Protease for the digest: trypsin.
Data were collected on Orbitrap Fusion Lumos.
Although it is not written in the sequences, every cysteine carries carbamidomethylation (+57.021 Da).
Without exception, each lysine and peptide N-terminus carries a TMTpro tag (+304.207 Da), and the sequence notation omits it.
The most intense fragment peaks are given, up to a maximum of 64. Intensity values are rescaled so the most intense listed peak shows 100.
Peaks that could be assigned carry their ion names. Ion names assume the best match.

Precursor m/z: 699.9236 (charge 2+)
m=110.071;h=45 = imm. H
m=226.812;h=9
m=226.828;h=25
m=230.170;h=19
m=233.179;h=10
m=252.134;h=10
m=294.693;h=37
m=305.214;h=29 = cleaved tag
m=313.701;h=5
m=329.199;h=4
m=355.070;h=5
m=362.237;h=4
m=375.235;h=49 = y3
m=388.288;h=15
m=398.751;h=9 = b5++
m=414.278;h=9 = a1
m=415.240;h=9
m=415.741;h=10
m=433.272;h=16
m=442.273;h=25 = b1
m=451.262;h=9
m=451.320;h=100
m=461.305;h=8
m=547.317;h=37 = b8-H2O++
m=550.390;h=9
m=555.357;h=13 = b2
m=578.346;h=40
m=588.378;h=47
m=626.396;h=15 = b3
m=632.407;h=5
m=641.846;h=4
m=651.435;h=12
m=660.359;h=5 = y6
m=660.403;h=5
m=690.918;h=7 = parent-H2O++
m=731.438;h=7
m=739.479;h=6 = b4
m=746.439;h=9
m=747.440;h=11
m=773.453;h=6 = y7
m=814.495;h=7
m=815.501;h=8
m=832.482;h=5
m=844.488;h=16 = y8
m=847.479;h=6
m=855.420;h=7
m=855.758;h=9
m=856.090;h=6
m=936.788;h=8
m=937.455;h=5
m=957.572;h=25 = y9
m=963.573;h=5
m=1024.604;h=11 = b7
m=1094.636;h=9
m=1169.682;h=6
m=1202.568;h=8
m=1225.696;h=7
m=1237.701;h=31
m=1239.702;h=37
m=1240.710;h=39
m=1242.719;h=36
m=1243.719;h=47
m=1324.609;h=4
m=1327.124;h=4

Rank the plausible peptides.
HLAIGIDSLR (prob. 0.99)
Likely co-fragmented peptide: TATPATASQFYTVK, charge 3, m/z 698.73; its peaks: 451.320: y1; 550.390: y2; 578.346: b3; 651.435: y3; 746.439: b5; 814.495: y4; 847.479: b6